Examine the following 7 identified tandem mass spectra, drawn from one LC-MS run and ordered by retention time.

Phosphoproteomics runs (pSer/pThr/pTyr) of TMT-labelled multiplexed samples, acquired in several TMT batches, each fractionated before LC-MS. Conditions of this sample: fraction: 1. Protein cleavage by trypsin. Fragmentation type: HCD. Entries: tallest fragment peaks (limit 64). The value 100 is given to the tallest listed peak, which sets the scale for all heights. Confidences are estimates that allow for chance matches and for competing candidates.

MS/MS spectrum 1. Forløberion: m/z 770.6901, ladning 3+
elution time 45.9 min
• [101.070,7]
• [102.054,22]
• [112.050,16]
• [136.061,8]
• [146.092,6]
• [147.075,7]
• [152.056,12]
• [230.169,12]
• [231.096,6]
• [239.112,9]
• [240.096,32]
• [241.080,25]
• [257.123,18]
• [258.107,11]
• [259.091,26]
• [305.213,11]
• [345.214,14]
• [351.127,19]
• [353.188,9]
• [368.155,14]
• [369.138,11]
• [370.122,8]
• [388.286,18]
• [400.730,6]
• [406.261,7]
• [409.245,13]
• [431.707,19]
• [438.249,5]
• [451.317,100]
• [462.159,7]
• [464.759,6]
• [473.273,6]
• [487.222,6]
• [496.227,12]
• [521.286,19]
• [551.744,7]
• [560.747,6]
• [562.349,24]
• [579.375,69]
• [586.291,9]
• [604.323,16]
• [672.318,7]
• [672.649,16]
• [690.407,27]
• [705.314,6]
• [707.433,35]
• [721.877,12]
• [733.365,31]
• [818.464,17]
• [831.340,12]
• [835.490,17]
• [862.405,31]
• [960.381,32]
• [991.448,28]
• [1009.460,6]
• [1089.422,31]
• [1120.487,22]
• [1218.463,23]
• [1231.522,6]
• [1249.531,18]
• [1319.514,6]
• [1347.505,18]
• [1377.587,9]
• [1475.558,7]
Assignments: 101.070 imm. Q, 102.054 imm. E, 231.096 EE-CO internal, 240.096 EQ-H2O internal, 241.080 EE-H2O internal, 257.123 QQ internal, 258.107 EQ internal, 259.091 EE internal, 305.213 whole tag, 406.261 b1, 451.317 y1, 521.286 b2, 562.349 y2-NH3, 579.375 y2, 604.323 b3-H3PO4, 690.407 y3-NH3, 707.433 y3, 733.365 b4-H3PO4, 818.464 y4-NH3, 831.340 b4, 835.490 y4, 862.405 b5-H3PO4, 960.381 b5, 991.448 b6-H3PO4, 1089.422 b6, 1120.487 b7-H3PO4, 1218.463 b7, 1249.531 b8-H3PO4, 1319.514 a8, 1347.505 b8, 1377.587 b9-H3PO4, 1475.558 b9
Possible peptides: {"[+304.2071]-TDT[+79.9663]EEEEEQQQQK[+304.2071]": "99%"}
Explained intensity: 70%

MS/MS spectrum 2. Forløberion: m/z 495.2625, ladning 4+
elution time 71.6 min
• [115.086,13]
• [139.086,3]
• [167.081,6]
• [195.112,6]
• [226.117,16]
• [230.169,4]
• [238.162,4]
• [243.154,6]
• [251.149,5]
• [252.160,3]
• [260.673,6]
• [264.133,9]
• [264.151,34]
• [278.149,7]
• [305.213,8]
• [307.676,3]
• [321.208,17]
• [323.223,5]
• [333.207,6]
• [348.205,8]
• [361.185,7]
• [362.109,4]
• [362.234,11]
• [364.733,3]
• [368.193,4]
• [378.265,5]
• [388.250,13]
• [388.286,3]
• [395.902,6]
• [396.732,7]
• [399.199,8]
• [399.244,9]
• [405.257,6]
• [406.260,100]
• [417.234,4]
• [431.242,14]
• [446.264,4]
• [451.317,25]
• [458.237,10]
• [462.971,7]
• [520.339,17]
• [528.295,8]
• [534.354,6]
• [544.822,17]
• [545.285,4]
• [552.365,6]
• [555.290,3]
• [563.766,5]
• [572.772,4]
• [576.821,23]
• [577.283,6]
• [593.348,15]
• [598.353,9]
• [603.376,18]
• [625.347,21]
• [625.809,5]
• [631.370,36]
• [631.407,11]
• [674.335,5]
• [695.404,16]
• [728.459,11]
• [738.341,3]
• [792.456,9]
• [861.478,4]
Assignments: 195.112 PP internal, 226.117 PQ internal, 305.213 whole tag, 348.205 y3 2+, 362.109 PPS[+79.9663] internal, 364.733 y4-CH4SO 2+, 378.265 a1, 396.732 y4 2+, 406.260 b1, 431.242 y5-H3PO4 2+, 451.317 y1, 528.295 y7-H3PO4 2+, 534.354 y2-CH4SO, 545.285 y7-CH4SO 2+, 576.821 y8-H3PO4 2+, 577.283 y7 2+, 598.353 y2, 603.376 a3, 625.347 y9-H3PO4 2+, 625.809 y8 2+, 631.370 b3, 631.407 y3-CH4SO, 674.335 y9 2+, 695.404 y3, 728.459 y4-CH4SO, 792.456 y4, 861.478 y5-H3PO4
Possible peptides: {"[+304.2071]-TPQPPPPS[+79.9663]PPM[+15.9949]K[+304.2071]": "98%"}
Explained intensity: 57%

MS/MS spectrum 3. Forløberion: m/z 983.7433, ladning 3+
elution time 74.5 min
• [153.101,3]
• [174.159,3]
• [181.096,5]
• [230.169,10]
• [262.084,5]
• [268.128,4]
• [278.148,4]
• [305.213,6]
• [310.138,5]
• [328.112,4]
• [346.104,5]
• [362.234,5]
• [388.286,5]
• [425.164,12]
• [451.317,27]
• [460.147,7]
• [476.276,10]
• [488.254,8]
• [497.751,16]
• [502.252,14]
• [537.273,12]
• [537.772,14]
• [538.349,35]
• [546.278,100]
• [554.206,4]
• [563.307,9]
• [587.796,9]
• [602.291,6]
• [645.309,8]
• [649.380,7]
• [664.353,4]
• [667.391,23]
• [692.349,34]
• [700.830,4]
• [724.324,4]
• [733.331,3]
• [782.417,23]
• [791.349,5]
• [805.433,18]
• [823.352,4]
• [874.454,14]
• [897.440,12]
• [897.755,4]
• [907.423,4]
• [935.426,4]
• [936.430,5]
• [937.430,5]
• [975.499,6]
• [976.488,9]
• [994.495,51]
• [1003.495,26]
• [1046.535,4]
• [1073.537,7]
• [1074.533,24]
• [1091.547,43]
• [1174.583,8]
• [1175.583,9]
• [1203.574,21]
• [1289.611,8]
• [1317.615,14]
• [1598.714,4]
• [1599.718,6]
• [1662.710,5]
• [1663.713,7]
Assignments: 262.084 NM[+15.9949] internal, 305.213 whole tag, 310.138 PPD internal, 328.112 PDD internal, 362.234 b1, 425.164 PPDD internal, 451.317 y1, 476.276 b2, 497.751 y6 2+, 537.273 y7-H2O 2+, 537.772 y7-H2O 2+ M+1, 538.349 y2, 546.278 y7 2+, 554.206 PPDDE internal, 563.307 b3, 587.796 y8-H3PO4 2+, 645.309 y9-H3PO4 2+, 649.380 y3-H2O, 664.353 a4, 667.391 y3, 692.349 b4, 782.417 y4, 805.433 b5, 874.454 b6-H3PO4, 897.440 y5, 976.488 y6-H2O, 994.495 y6, 1003.495 b7-H3PO4, 1073.537 y7-H2O, 1074.533 b8-H3PO4, 1091.547 y7, 1174.583 y8-H3PO4, 1175.583 y8-H3PO4 M+1, 1203.574 b9-H3PO4, 1289.611 y9-H3PO4, 1317.615 b10-H3PO4
Possible peptides: {"[+304.2071]-GNSELS[+79.9663]EAENM[+15.9949]DT[+79.9663]PPDDESK[+304.2071]": "98%"}
Explained intensity: 81%

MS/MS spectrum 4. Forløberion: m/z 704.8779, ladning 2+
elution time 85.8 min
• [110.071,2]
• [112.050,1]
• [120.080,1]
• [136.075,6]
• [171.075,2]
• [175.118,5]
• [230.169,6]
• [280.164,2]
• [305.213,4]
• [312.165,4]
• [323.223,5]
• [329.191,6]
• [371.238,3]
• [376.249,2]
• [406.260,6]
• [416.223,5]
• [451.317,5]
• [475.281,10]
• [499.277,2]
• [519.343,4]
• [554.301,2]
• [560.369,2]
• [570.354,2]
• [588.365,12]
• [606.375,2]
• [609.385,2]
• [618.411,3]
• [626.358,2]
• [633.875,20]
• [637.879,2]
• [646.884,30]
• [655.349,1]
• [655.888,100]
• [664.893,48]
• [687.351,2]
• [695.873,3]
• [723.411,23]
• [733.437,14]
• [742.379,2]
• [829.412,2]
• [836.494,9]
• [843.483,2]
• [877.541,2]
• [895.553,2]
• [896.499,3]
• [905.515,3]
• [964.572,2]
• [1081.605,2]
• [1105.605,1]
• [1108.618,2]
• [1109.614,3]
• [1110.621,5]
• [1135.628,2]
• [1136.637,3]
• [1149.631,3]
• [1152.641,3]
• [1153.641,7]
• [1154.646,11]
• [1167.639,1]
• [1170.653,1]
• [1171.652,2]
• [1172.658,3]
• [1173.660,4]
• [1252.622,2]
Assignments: 175.118 y1, 305.213 whole tag, 312.165 y3-NH3, 329.191 y3, 406.260 b1, 416.223 y4, 475.281 b2-H3PO4, 588.365 b3-H3PO4, 626.358 y6, 655.888 precursor-H3PO4 2+, 695.873 precursor-H2O 2+, 723.411 y7, 836.494 y8, 895.553 b6-H3PO4, 905.515 y9-H3PO4
Possible peptides: {"[+304.2071]-TS[+79.9663]LPPISPGR": "99%"}
Explained intensity: 45%

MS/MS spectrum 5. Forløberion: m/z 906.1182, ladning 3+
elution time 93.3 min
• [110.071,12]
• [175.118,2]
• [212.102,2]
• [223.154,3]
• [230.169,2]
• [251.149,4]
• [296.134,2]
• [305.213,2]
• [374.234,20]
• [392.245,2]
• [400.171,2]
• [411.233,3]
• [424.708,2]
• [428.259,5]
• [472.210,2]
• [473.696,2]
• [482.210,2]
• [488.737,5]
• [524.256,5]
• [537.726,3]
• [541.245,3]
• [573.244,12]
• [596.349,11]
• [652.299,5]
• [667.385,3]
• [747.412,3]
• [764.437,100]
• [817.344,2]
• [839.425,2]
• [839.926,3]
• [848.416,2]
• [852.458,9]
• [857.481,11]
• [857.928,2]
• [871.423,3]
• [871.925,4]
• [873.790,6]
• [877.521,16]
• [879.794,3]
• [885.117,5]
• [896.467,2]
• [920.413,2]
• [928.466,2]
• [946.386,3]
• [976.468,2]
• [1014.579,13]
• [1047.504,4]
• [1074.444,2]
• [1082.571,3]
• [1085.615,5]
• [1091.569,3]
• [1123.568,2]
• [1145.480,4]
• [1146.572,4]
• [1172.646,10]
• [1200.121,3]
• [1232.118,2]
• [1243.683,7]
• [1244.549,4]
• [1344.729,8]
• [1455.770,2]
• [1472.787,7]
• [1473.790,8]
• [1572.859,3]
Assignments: 110.071 imm. H, 175.118 y1, 223.154 HL-CO internal, 251.149 HL internal, 296.134 SAH internal, 305.213 whole tag, 411.233 y4-NH3, 428.259 y4, 472.210 b1, 596.349 y6, 652.299 b3-H2O, 667.385 y7, 747.412 y8-NH3, 764.437 y8, 817.344 b4, 848.416 b5-H3PO4, 871.423 b14-H3PO4 2+, 871.925 b14-H3PO4 2+ M+1, 877.521 y9, 920.413 b14 2+, 946.386 b5, 976.468 b6-H3PO4, 1014.579 y10, 1047.504 b7-H3PO4, 1074.444 b6, 1085.615 y11, 1145.480 b7, 1146.572 b8-H3PO4, 1172.646 y12, 1243.683 y13, 1244.549 b8, 1344.729 y14, 1455.770 y15-NH3, 1472.787 y15, 1473.790 y15 M+1
Possible peptides: {"[+304.2071]-S[+79.9663]PTM[+15.9949]EQAVQTASAHLPAPAPVGR": "99%"}
Explained intensity: 69%

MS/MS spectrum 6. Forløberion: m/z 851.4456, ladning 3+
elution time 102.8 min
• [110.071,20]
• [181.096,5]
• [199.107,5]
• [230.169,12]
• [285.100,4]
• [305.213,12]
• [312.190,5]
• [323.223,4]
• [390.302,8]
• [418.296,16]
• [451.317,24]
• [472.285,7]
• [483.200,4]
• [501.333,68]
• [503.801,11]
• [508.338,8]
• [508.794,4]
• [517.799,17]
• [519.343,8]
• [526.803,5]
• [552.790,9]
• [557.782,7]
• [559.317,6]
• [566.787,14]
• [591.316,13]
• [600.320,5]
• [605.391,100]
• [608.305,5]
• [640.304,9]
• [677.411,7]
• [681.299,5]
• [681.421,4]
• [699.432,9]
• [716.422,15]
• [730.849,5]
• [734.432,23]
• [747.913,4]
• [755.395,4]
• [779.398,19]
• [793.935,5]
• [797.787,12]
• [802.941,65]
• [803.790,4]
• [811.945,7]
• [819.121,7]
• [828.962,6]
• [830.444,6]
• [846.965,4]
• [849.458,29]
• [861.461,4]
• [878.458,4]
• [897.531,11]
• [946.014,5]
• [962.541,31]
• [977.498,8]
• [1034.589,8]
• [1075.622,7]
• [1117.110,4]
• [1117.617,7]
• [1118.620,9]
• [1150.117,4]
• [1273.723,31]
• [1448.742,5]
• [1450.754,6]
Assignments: 110.071 imm. H, 181.096 TP-H2O internal, 199.107 TP internal, 285.100 HM[+15.9949] internal, 305.213 whole tag, 312.190 PTI internal, 390.302 a1, 418.296 b1, 451.317 y1, 483.200 PTHM[+15.9949] internal, 501.333 b2-H2O, 508.338 y2, 517.799 b7-H3PO4 2+, 519.343 b2, 557.782 b7-H2O 2+, 566.787 b7 2+, 591.316 b8-H3PO4 2+, 605.391 y3, 640.304 b8 2+, 681.299 PTHM[+15.9949]PT internal, 699.432 b4-H3PO4, 716.422 y4-H2O, 734.432 y4, 779.398 b4-H2O, 849.458 y5, 878.458 y13 2+, 897.531 b6-H3PO4, 962.541 y6, 977.498 b6-H2O, 1034.589 b7-H3PO4, 1075.622 y7, 1273.723 y9
Possible peptides: {"[+304.2071]-LTPT[+79.9663]PTHM[+15.9949]PTILDEPGK[+304.2071]": "95%"}
Explained intensity: 68%

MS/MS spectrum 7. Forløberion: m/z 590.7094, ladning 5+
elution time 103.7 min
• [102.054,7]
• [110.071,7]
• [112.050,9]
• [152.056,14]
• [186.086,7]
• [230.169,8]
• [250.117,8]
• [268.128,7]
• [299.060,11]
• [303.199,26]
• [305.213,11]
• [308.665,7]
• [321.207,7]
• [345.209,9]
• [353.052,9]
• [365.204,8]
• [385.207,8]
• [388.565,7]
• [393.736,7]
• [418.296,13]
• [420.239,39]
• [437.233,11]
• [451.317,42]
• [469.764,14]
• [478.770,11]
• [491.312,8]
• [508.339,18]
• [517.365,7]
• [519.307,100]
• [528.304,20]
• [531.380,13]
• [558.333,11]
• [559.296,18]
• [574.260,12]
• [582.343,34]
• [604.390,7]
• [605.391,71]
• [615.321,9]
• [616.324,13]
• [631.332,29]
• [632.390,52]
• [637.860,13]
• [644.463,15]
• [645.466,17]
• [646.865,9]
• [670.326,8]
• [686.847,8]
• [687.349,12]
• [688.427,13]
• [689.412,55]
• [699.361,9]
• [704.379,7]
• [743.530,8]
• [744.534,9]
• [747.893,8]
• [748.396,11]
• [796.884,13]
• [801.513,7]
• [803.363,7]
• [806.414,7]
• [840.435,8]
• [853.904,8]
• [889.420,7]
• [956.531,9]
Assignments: 102.054 imm. E, 110.071 imm. H, 186.086 AN internal, 303.199 y3 2+, 305.213 whole tag, 385.207 PSTV internal, 420.239 b1, 451.317 y1, 491.312 a2, 508.339 y2, 519.307 b2, 582.343 y8-H3PO4 2+, 604.390 a3, 605.391 y3, 631.332 y8 2+, 632.390 b3, 646.865 y9-H3PO4 2+, 686.847 y9-H2O 2+, 687.349 y9-H2O 2+ M+1, 688.427 y4-H3PO4, 689.412 b4, 704.379 y10-H3PO4 2+, 747.893 y11-H3PO4 2+, 748.396 y11-H3PO4 2+ M+1, 796.884 y11 2+, 801.513 y5-H3PO4, 840.435 y13-H3PO4 2+, 853.904 y12 2+, 889.420 y13 2+, 956.531 b7-H2O
Possible peptides: {"[+304.2071]-DVLGPSTVVANSDEPQHLT[+79.9663]PGK[+304.2071]": "99%"}
Explained intensity: 64%